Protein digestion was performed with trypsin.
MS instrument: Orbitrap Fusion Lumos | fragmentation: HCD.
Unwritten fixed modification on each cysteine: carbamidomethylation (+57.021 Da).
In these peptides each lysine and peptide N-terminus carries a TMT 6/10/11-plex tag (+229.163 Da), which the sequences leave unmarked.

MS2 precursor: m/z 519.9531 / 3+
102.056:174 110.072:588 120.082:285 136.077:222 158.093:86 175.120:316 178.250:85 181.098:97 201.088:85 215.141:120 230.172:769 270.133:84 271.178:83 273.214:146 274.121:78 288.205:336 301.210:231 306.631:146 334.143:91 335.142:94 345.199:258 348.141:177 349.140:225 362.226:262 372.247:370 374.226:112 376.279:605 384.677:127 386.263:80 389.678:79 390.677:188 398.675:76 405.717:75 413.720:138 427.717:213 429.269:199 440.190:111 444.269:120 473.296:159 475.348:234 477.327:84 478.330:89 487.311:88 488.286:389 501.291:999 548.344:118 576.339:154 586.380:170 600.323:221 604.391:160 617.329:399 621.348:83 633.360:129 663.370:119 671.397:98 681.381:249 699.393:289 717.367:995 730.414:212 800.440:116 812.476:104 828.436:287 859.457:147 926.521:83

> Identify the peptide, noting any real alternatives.
AAEPTELEAELR (confidence 0.99)

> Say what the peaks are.
imm E: 102.06
y1-NH3: 158.09
y1: 175.12
tag ion: 230.17
y2-NH3: 271.18
a1: 273.21
y2: 288.21
b1: 301.21
b2: 372.25
a3: 473.30
y4: 488.29
b3: 501.29
y5: 617.33
a5: 671.40
b5-H2O: 681.38
b5: 699.39
y6: 730.41
a6: 800.44
b6: 828.44
y7: 859.46

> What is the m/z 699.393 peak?
mz=699.393; ion=b5; description=the first 5 residues (AAEPT), charge 1+

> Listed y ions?
y1, y2, y4, y5, y6 and y7.

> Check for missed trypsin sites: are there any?
There are none.

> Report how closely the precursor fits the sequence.
A theoretical m/z of 519.9489 puts the error at +8.1 ppm.